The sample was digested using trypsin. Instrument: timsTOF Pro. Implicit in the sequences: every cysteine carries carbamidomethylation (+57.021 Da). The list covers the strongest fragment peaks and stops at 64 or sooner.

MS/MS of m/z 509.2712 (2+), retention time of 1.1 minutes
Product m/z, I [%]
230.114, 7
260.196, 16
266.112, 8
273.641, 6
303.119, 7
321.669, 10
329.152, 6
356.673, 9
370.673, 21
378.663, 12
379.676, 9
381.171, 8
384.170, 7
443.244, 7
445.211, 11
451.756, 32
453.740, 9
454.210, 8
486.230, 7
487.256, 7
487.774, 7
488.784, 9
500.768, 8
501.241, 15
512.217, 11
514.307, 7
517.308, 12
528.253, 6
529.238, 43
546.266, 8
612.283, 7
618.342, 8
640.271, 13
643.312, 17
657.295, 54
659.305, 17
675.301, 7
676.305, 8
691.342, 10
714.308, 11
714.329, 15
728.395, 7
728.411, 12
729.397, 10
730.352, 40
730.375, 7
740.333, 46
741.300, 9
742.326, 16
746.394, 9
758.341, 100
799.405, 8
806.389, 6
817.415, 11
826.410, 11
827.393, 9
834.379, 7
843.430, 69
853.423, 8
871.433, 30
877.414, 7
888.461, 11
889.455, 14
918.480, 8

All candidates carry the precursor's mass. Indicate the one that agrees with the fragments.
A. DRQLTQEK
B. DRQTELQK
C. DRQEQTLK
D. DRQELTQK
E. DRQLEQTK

The answer is C. The counts of b and y ions that match are 4 for A, 6 for B, 10 for C, 6 for D and 5 for E.

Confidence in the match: 99%
Annotation: 260.196 [y2] | 618.342 [y5] | 746.394 [y6] | 451.756 [y7^2] | 529.238 [b4] | 657.295 [b5] | 329.152 [b5^2] | 758.341 [b6] | 379.676 [b6^2] | 871.433 [b7] | 728.395 [y6-H2O] | 443.244 [y7-NH3^2] | 512.217 [b4-NH3] | 640.271 [b5-NH3] | 740.333 [b6-H2O] | 370.673 [b6-H2O^2] | 853.423 [b7-H2O] | 501.241 [a4] | 730.352 [a6] | 843.430 [a7] | 230.114 [QT internal]